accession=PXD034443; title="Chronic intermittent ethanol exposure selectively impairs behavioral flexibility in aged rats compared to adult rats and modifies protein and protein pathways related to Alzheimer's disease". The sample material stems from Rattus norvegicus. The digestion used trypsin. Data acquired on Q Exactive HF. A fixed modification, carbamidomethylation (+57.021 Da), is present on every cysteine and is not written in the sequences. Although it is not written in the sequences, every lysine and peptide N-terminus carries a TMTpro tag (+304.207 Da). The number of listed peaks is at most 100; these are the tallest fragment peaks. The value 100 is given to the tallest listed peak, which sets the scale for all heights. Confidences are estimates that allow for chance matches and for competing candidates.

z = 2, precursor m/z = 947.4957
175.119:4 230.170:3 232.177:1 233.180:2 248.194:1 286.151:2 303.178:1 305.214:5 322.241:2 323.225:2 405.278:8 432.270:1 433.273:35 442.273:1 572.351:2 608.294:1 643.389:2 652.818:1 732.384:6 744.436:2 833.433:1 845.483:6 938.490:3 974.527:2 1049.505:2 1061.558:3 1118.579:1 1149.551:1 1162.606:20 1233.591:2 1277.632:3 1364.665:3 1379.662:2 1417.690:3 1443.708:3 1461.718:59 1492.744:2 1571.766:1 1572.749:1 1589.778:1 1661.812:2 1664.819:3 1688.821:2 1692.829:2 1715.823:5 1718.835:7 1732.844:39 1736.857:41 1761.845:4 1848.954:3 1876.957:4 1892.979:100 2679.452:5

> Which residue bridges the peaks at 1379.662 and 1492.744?
The residue matching the gap of 113.082 is leucine or isoleucine (L/I), residue mass 113.084.

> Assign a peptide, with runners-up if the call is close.
QPSDTSETTAGLVQR (confidence 99%)

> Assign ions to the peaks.
175.119 → y1
286.151 → y2-NH3
303.178 → y2
305.214 → cleaved tag
405.278 → a1
433.273 → b1
572.351 → y5
643.389 → y6
732.384 → b4
744.436 → y7
833.433 → b5
845.483 → y8
938.490 → prec-H2O++
974.527 → y9
1049.505 → b7
1061.558 → y10
1162.606 → y11
1233.591 → b9-H2O
1277.632 → y12
1364.665 → y13
1379.662 → b11
1443.708 → y14-H2O
1461.718 → y14
1492.744 → b12

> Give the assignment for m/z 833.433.
mz=833.433; ion=b5; description=the first 5 residues (QPSDT), charge 1+

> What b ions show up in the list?
b1, b4, b5, b7, b11 and b12.

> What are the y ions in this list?
y1, y2, y5, y6, y7, y8, y9, y10, y11, y12, y13 and y14.

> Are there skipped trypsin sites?
It has none.